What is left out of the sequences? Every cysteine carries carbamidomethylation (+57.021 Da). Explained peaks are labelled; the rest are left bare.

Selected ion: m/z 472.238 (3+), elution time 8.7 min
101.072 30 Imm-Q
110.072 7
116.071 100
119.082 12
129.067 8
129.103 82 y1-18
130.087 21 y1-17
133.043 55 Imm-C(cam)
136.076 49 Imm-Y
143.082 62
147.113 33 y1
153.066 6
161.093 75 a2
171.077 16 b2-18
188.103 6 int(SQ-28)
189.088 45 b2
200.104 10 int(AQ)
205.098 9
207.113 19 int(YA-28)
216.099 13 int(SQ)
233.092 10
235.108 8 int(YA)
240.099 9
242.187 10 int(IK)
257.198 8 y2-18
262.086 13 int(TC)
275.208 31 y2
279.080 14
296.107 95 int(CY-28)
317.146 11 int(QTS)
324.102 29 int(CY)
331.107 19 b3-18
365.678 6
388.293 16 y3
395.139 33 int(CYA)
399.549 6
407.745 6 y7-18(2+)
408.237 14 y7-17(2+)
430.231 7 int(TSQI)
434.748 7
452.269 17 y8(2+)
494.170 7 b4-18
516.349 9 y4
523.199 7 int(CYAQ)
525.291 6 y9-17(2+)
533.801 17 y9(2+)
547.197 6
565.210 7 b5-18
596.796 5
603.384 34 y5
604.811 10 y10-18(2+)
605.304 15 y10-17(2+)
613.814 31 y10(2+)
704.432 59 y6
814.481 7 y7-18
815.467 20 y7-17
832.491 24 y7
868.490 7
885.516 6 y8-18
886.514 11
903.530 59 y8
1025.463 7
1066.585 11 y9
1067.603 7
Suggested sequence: STCYAQTSQIKK
Certainty: 99%
Lower-ranked matches: none found
Chemical formula: C59H99N17O21S
Intensity explained: 79%
Bonds covered: 10 of 11
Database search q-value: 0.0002
Organism: Plasmodium falciparum
Observed mass: 1413.692 Da
Order not fixed by the main ion series: S1-T2

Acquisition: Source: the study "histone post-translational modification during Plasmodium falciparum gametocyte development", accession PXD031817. organism=Plasmodium falciparum 3D7. The study characterizes histone post-translational modifications in Plasmodium falciparum gametocytes across development. Histones were extracted from early (day 4, stage II), middle (day 8, stage III-IV) and late (day 12, stage V) gametocytes and analysed by mass spectrometry. Sample conditions: strain: 3D7; material: gametocytes; extract: acid-extracted histones, in-gel digest. enzyme=trypsin. Spectra were acquired on Q Exactive Plus.